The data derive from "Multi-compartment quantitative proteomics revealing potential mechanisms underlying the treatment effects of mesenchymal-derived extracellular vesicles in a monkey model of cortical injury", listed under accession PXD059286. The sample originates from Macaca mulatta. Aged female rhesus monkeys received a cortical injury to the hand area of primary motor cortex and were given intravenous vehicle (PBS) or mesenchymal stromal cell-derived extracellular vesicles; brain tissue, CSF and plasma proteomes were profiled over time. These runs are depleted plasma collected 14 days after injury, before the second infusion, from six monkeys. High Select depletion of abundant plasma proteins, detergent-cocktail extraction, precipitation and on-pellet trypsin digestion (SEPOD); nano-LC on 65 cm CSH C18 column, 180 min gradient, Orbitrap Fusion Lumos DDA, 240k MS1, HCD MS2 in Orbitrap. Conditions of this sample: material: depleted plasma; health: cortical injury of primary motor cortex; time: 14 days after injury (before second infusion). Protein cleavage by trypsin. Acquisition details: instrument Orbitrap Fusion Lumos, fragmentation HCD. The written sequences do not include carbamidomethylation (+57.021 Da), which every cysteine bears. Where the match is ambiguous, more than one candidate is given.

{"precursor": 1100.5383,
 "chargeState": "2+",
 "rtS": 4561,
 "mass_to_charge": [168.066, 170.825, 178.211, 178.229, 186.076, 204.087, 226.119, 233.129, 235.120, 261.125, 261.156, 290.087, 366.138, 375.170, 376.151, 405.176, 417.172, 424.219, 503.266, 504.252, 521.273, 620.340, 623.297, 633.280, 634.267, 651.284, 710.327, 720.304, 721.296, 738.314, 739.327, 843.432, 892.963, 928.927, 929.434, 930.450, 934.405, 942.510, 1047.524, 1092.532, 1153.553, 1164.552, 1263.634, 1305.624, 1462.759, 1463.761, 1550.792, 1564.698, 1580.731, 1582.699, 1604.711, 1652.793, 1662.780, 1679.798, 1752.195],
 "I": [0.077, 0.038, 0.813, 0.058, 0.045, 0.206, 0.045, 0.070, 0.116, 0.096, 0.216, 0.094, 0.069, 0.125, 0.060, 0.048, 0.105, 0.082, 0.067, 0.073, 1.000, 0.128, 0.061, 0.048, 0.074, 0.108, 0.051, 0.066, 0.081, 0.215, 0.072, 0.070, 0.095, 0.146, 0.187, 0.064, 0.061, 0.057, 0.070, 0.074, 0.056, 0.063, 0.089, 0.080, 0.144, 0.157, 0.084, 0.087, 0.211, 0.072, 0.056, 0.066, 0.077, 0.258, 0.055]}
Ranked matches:
  TSNNPHSPIVEEFQVPYNK, probability 99%
Error: +1.1 ppm
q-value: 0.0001
Precursor neutral mass: 2199.062 Da
Peak annotations: 233.129 [internal-PY-CO]; 235.120 [internal-PH]; 261.125 [internal-PY]; 261.156 [y2]; 405.176 [internal-EFQ]; 417.172 [b4]; 424.219 [y3]; 504.252 [y4-NH3]; 521.273 [y4]; 620.340 [y5]; 633.280 [b6-H2O]; 651.284 [b6]; 710.327 [a7]; 720.304 [b7-H2O]; 721.296 [b7-NH3]; 738.314 [b7]; 930.450 [b9-H2O]; 1047.524 [b10]; 1153.553 [y9]; 1305.624 [b12]; 1462.759 [y12]; 1463.761 [y12 M+1]; 1580.731 [b14]; 1662.780 [b15-NH3]; 1679.798 [b15]